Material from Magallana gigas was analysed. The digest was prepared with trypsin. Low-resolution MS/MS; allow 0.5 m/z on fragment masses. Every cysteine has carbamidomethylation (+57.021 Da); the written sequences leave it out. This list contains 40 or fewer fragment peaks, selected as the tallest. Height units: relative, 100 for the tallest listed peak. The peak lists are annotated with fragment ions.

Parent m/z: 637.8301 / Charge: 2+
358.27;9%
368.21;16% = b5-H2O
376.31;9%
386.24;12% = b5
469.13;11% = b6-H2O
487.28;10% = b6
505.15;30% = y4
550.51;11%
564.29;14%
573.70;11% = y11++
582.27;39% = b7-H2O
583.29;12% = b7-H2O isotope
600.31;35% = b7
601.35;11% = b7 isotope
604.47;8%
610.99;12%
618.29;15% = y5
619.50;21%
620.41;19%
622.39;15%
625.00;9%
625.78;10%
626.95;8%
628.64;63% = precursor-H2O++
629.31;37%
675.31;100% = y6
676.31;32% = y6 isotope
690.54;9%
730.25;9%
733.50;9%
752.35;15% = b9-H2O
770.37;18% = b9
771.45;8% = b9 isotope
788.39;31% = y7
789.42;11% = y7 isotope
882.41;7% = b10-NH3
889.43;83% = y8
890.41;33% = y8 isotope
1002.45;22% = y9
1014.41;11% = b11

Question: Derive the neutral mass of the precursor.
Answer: 1273.646 Da. Working: subtract the proton mass 1.00728 from the m/z, then multiply by 2.

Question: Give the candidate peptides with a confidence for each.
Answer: GAGSITLGLEDNK
Chance of being right: 99%
Also possible: none in contention

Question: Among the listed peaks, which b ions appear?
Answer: b5, b6, b7, b9 and b11.

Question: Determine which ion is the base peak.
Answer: The ion y6 gives the peak at m/z 675.31; it corresponds to the last 6 residues (GLEDNK), charge 1+.

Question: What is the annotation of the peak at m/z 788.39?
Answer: m/z 788.39 corresponds to y7, i.e. the last 7 residues (LGLEDNK), charge 1+.